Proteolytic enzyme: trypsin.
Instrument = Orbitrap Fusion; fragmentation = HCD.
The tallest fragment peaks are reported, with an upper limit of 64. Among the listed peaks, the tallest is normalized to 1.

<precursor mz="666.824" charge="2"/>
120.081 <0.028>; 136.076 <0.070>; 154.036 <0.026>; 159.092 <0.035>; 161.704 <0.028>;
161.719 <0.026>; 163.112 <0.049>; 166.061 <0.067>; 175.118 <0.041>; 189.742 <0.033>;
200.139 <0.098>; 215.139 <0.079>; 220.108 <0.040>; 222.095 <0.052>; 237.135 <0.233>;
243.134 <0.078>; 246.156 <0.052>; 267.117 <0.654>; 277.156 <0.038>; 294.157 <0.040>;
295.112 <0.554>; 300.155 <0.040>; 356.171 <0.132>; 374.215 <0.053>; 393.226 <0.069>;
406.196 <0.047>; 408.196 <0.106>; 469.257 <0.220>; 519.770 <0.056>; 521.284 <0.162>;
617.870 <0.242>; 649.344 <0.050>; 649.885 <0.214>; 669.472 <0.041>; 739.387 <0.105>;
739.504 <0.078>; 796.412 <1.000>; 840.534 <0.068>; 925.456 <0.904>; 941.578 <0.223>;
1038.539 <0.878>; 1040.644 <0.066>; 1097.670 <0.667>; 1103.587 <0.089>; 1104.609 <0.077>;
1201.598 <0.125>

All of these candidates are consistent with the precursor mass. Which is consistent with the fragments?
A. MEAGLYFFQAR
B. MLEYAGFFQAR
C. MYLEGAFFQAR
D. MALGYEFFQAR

C, namely MYLEGAFFQAR.

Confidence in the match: firm
Peak identities: y1 = 175.12, y2 = 246.16, y3 = 374.22, y4 = 521.28, y6 = 739.39, y7 = 796.41, y8 = 925.46, y9 = 1038.54, y9(2+) = 519.77, y10 = 1201.60, b2 = 295.11, b3 = 408.20, a2 = 267.12, internal LE-28 = 215.14, internal LE = 243.13, internal YL = 277.16, internal LEG = 300.16, internal YLE = 406.20, imm(F) = 120.08, imm(Y) = 136.08
Another precursor seems to contribute: VHGVTTPVIVGVR, charge 2, m/z 667.40; its peaks: b2 = 237.14, b3 = 294.16, b4 = 393.23, y8 = 840.53, y9 = 941.58, y10 = 1040.64, y11 = 1097.67